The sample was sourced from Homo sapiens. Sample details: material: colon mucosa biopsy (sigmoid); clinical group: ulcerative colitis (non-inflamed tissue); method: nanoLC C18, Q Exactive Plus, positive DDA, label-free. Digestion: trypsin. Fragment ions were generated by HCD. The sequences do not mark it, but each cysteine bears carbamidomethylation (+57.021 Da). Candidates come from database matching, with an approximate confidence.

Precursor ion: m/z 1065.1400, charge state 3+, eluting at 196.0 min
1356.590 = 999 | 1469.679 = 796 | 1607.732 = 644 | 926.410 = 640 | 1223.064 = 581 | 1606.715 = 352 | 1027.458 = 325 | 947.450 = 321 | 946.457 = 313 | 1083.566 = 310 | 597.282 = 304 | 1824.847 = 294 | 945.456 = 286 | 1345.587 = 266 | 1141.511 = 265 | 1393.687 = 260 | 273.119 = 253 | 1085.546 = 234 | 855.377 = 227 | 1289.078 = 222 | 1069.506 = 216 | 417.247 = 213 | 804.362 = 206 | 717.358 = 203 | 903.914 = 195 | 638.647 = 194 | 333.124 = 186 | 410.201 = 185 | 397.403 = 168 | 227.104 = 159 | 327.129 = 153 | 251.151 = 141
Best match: VGQSMNMGSDFDVFAHITNNTAEEYVCR with an M+1 precursor, 0.90
Modifications: only the fixed ones
Monoisotopic mass: 3191.3747 Da
Share of listed intensity explained: 64%
Cleavages seen: 11 of 27
Protein match: Protein-glutamine gamma-glutamyltransferase 2 (TGM2, P21980)
Taxon: Homo sapiens
Order not shown by the fragments: V1-M5, N6-M7, G8-V13, F14-A15, T18-N19, Y25-R28
Assignments:
251.15: int HI
273.12: int GQS
333.12: int SMN
597.28: y4
855.38: y6
903.91: y15-H2O++
926.41: y7
1027.46: y8
1141.51: y9
1223.06: y21++
1345.59: y23++
1356.59: y11
1469.68: y12
1606.72: y13
1607.73: y13 isotope
1824.85: y15